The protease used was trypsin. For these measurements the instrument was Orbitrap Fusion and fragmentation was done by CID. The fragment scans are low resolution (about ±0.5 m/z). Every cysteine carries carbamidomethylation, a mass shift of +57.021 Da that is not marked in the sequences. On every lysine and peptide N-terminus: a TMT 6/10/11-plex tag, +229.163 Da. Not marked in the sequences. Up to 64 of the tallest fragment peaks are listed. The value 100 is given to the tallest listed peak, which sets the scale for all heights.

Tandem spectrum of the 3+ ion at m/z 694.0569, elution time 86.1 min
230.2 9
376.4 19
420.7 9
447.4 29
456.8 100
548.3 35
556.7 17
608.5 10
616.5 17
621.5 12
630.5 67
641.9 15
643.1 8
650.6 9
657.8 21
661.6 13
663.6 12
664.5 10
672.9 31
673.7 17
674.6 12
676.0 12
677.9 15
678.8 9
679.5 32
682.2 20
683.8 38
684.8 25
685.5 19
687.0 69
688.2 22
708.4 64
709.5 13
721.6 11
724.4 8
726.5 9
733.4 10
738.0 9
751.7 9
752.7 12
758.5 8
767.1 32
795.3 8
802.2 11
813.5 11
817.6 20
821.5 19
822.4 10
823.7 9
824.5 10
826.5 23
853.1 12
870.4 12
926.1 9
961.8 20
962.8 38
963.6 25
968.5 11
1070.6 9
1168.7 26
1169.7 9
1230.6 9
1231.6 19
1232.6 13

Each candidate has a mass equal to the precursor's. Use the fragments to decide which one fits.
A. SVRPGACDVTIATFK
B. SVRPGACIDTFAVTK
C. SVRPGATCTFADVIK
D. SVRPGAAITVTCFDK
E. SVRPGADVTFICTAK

SVRPGADVTFICTAK, labeled E. The matched b and y ions number 5 for A, 8 for B, 5 for C, 7 for D and 17 for E.

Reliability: 0.99
Identified fragments: 376.4 y1; 447.4 y2; 548.3 y3; 708.4 y4; 821.5 y5; 968.5 y6; 1168.7 y8; 726.5 b5; 456.8 b7(2+); 630.5 b10(2+); 687.0 b11(2+); 767.1 b12(2+); 817.6 b13(2+); 853.1 b14(2+); 621.5 b10-H2O(2+); 677.9 y10(2+) or b11-H2O(2+); 822.4 y5 13C; 1169.7 y8 13C